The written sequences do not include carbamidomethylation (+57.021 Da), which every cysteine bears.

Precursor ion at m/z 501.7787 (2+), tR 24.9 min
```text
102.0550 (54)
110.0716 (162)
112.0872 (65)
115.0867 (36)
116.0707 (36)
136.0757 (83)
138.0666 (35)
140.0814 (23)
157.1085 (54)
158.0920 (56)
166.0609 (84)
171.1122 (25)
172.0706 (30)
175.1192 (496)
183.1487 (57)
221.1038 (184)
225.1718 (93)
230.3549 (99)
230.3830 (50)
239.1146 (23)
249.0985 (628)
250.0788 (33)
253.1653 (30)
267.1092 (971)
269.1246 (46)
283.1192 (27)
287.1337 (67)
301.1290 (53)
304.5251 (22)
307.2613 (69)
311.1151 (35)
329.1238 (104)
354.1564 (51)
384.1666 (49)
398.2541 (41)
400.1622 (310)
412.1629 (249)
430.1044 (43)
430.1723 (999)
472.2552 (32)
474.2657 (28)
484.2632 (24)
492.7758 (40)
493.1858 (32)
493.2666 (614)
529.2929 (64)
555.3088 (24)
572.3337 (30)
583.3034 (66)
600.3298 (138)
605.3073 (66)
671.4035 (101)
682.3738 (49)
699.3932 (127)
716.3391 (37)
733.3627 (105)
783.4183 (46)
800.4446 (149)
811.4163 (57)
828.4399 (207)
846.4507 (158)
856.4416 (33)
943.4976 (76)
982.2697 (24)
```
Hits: {"RIQMAVER": "99%"}
Mods: none; Chemical formula: C41H75N15O12S; Theoretical neutral mass: 1001.5440 Da; Precursor error: -1.2 ppm; Matched intensity: 37%; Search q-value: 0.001; Neutral mass: 1001.543 Da; Order not shown by the fragments: none
Interpreted peaks:
102.06 → Imm-E
112.09 → Imm-R-NH3
157.11 → y1-H2O+
158.09 → y1-NH3+
175.12 → y1+
253.17 → b2-NH3+
287.13 → y2-NH3+
398.25 → b3+
474.27 → y4+
492.78 → precursor-H2O++
493.27 → precursor-NH3++
529.29 → b4+
572.33 → a5+
583.30 → b5-NH3+
600.33 → b5+
605.31 → y5+
671.40 → a6+
682.37 → b6-NH3+
699.39 → b6+
716.34 → y6-NH3+
733.36 → y6+
800.44 → a7+
811.42 → b7-NH3+
828.44 → b7+
846.45 → y7+

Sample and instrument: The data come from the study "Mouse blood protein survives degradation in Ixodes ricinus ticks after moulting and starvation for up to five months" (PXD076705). The biological source of the sample is Ixodes ricinus. Sample conditions: material: whole tick protein extract (pooled ticks). For digestion, trypsin was used. The mass spectrometer used was Q Exactive HF, with HCD as the fragmentation method.